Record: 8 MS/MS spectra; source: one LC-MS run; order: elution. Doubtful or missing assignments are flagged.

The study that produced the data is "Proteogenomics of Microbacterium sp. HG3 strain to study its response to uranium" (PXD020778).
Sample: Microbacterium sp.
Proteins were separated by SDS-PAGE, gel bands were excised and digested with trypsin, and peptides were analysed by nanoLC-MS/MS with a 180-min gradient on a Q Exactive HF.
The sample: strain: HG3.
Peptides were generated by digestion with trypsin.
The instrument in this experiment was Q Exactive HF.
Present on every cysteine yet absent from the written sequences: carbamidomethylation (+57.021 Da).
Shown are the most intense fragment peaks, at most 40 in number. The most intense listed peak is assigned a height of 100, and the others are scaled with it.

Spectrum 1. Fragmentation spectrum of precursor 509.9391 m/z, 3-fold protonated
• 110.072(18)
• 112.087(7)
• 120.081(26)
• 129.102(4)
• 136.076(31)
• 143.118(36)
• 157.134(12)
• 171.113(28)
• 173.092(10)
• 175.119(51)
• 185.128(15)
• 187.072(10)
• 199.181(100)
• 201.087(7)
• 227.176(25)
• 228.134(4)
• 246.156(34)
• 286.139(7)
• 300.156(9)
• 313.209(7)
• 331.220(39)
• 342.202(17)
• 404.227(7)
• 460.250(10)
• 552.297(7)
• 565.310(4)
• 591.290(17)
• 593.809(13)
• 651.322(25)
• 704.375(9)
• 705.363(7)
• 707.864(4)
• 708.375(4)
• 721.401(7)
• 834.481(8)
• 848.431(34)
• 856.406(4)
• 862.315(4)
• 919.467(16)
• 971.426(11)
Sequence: LLDAVGASHFADRR - 0.90
Theoretical neutral mass: 1526.7954 Da | Share of listed intensity explained: 52% | Order not fixed by the main ion series: A4-D12
Fragment assignments: 199.181 (a2) | 175.119 (y1) | 331.220 (y2) | 120.081 (F immonium) | 227.176 (b2) | 651.322 (y12^2+) | 110.072 (H immonium) | 342.202 (b3) | 593.809 (y11^2+) | 187.072 (DA internal) | 300.156 (LDA internal) | 286.139 (DAV internal) | 313.209 (y2-H2O) | 112.087 (R-NH3 immonium) | 707.864 (y13^2+)
Probable co-eluting peptide: VAGSLMVDAR, charge 2, m/z 509.77; its peaks: 171.113 (b2) | 228.134 (b3) | 246.156 (y2) | 460.250 (y4) | 591.290 (y5) | 704.375 (y6) | 848.431 (y8) | 919.467 (y9)

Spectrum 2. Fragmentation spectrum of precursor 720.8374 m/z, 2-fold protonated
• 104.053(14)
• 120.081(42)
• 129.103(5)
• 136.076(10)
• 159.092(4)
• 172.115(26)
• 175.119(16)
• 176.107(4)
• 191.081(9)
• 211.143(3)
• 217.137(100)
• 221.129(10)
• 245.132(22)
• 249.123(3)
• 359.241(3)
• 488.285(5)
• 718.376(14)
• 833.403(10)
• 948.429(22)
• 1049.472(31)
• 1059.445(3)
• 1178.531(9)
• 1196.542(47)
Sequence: MIFTDDTEEALR - 0.99
Theoretical neutral mass: 1439.6602 Da | Share of listed intensity explained: 85% | Order not fixed by the main ion series: M1-I2, T7-E8, A10-L11
Fragment assignments: 217.137 (a2) | 1196.542 (y10) | 120.081 (F immonium) | 1049.472 (y9) | 948.429 (y8) | 245.132 (b2) | 175.119 (y1) | 104.053 (M immonium) | 718.376 (y6) | 833.403 (y7) | 221.129 (FT-CO internal) | 1178.531 (y10-H2O) | 488.285 (y4) | 359.241 (y3) | 249.123 (FT internal)

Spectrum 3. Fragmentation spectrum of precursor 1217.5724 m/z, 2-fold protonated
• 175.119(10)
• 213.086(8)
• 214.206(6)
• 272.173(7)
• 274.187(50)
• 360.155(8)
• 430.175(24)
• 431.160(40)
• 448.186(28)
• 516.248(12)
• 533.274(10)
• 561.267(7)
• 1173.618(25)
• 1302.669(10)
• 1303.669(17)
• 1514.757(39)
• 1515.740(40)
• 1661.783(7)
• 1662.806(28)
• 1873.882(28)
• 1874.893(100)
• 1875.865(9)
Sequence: QGFDIPDFPDEPTSLEEKDVR - 0.90
Theoretical neutral mass: 2433.1336 Da | Share of listed intensity explained: 57% | Order not fixed by the main ion series: Q1-D4, P6-D7, P9-D10, P12-D19
Fragment assignments: 274.187 (y2) | 431.160 (b4-NH3) | 1514.757 (y13) | 448.186 (b4) | 1873.882 (y16) | 1173.618 (y10) | 430.175 (b4-H2O) | 533.274 (a5) | 1302.669 (y11) | 175.119 (y1) | 360.155 (PDF internal) | 213.086 (PD internal) | 1661.783 (y14) | 561.267 (b5)

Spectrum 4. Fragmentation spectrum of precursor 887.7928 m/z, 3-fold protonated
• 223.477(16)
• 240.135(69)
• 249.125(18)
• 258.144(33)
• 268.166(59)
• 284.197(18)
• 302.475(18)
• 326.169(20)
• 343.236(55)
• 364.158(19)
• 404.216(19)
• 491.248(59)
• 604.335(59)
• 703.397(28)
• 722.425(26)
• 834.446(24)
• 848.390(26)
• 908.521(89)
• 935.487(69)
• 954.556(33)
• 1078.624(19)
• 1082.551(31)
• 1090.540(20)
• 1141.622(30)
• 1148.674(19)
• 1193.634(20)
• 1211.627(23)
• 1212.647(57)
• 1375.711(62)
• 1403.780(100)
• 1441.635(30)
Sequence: AGVGADKPLVLGAADDEFTMVLSGAEK - 0.90
Theoretical neutral mass: 2660.3367 Da | Share of listed intensity explained: 39% | Order not fixed by the main ion series: A1-V10, L11-G12, D15-E17, G24-K27
Fragment assignments: 908.521 (b10) | 935.487 (y9) | 604.335 (y6) | 491.248 (y5) | 258.144 (y2-H2O) | 1082.551 (y10) | 1441.635 (y13) | 703.397 (y7) | 834.446 (y8) | 404.216 (y4) | 1078.624 (b12)

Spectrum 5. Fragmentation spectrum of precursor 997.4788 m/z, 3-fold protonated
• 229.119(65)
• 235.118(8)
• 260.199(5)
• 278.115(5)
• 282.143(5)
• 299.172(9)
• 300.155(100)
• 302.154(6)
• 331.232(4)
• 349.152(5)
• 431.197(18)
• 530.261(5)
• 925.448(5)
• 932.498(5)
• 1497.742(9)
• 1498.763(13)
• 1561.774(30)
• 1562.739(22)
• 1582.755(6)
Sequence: DIAMVFQNYALYPHMTVAENM[+15.9949]GFALK - 0.80 or DIAMVFQNYALYPHM[+15.9949]TVAENMGFALK - 0.10
These differ only in where the modification sits.
Fragment assignments for the first candidate: 300.155 (b3) | 229.119 (b2) | 1561.774 (y14) | 431.197 (b4) | 235.118 (PH internal) | 302.154 (AMV internal) | 530.261 (b5) | 349.152 (NYA internal) | 925.448 (y8) | 260.199 (y2) | 282.143 (b3-H2O) | 278.115 (NY internal) | 331.232 (y3)

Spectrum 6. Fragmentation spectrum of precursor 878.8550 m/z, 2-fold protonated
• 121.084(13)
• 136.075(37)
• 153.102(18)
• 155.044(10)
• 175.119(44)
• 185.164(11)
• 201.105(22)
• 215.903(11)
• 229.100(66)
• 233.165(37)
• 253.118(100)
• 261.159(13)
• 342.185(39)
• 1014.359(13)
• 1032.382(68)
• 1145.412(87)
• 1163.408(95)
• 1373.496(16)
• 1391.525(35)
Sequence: LGTGGADDDDDMPMIFS - 0.90
Theoretical neutral mass: 1755.6968 Da | Share of listed intensity explained: 83% | Order not fixed by the main ion series: L1-D11, P13-M14, F16-S17
Fragment assignments: 253.118 (y2) | 1163.408 (b12) | 1145.412 (b12-H2O) | 1032.382 (b11) | 229.100 (MP internal) | 342.185 (PMI internal) | 233.165 (IF-CO internal) | 1391.525 (b14) | 201.105 (MP-CO internal) | 153.102 (b2-H2O) | 1373.496 (b14-H2O) | 1014.359 (b11-H2O) | 261.159 (IF internal)

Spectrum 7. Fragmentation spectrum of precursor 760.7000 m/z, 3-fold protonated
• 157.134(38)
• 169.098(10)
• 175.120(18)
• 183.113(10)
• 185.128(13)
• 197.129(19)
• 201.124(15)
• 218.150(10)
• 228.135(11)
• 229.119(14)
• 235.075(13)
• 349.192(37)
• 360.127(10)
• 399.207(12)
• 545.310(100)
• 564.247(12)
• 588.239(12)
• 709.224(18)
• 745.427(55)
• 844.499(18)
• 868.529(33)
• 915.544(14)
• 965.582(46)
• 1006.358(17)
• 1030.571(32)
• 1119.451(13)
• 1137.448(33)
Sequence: M[+15.9949]SDPDM[+15.9949]IDSIIDAVSIPVMAK - 0.99
Theoretical neutral mass: 2279.0735 Da | Share of listed intensity explained: 70% | Order not fixed by the main ion series: M1-S2, D3-M6, I7-I10, S15-I16, P17-V18, A20-K21
Fragment assignments: 545.310 (y5) | 745.427 (y7) | 349.192 (y3) | 1137.448 (b10) | 1030.571 (y10) | 197.129 (PV internal) | 709.224 (b6) | 844.499 (y8) | 1006.358 (b9-H2O) | 201.124 (y2-NH3) | 229.119 (ID internal) | 915.544 (y9) | 1119.451 (b10-H2O) | 235.075 (b2) | 588.239 (PDM[+15.9949]ID internal) | 399.207 (PVMA internal) | 218.150 (y2) | 360.127 (PDM[+15.9949] internal)

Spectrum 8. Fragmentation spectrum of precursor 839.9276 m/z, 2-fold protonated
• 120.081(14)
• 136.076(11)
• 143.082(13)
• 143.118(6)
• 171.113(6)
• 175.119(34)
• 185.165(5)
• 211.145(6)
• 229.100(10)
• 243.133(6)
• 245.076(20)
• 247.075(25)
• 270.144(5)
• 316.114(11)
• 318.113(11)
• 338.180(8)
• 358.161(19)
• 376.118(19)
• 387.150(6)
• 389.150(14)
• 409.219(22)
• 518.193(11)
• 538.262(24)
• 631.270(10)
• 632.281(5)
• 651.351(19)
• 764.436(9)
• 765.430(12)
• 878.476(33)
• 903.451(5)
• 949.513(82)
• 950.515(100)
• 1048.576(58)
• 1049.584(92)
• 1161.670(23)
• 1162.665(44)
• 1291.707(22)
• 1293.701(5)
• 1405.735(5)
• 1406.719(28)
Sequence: AAMDELVANLIEAYR - 0.99
Theoretical neutral mass: 1677.8396 Da | Share of listed intensity explained: 57% | Order not fixed by the main ion series: none
Fragment assignments: 949.513 (y8) | 1048.576 (y9) | 175.119 (y1) | 878.476 (y7) | 247.075 (MD internal) | 538.262 (y4) | 1161.670 (y10) | 409.219 (y3) | 245.076 (DE internal) | 376.118 (MDE internal) | 358.161 (DEL internal) | 651.351 (y5) | 389.150 (b4) | 143.082 (b2) | 518.193 (b5) | 318.113 (AMD internal) | 136.076 (Y immonium) | 631.270 (b6) | 764.436 (y6) | 338.180 (y2) | 171.113 (VA internal) | 243.133 (EL internal) | 143.118 (VA-CO internal) | 1405.735 (y12)